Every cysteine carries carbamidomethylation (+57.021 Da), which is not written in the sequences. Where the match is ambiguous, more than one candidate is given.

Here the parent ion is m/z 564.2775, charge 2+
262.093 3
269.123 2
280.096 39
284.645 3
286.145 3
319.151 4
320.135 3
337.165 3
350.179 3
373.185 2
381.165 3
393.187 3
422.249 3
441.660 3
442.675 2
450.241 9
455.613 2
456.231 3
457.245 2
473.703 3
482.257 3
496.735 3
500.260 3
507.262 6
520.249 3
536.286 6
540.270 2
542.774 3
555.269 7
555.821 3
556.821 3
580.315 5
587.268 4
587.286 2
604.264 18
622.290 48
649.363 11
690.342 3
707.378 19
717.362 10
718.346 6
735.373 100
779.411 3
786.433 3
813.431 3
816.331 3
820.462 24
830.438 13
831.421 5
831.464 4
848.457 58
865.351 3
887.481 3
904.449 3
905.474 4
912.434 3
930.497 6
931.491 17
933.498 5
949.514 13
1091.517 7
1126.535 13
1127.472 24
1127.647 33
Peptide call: QAHIGDIITC (prob. 99%)
Calculated monoisotopic mass: 1126.5441 Da
Precursor mass error: -3.2 ppm
Matched intensity: 63%
Bond coverage: 7 of 9
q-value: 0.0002
Protein match: Large ribosomal subunit protein uL14 (rplN, B2UMS9)
Protein positions: 31-40
Observed mass: 1126.540 Da
Termini: one end was not made by the enzyme
Peak assignments: y2 at 280.096, y3 at 393.187, b3 at 337.165, b4 at 450.241, b5 at 507.262, b6 at 622.290, b7 at 735.373, b8 at 848.457, b9 at 949.514, b3-H2O at 319.151, b3-NH3 at 320.135, b7-H2O at 717.362, b7-NH3 at 718.346, b8-H2O at 830.438, b8-NH3 at 831.421, b9-H2O at 931.491, a4 at 422.249, a7 at 707.378, a8 at 820.462, parent-H2O++ at 555.269

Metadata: Biological source: Akkermansia muciniphila ATCC BAA-835. Experimental condition: strain: ATCC BAA-835; treatment: monoculture; medium: BHI base medium; material: cell pellet; time: 24 h. Protease: trypsin. The instrument used was timsTOF Pro.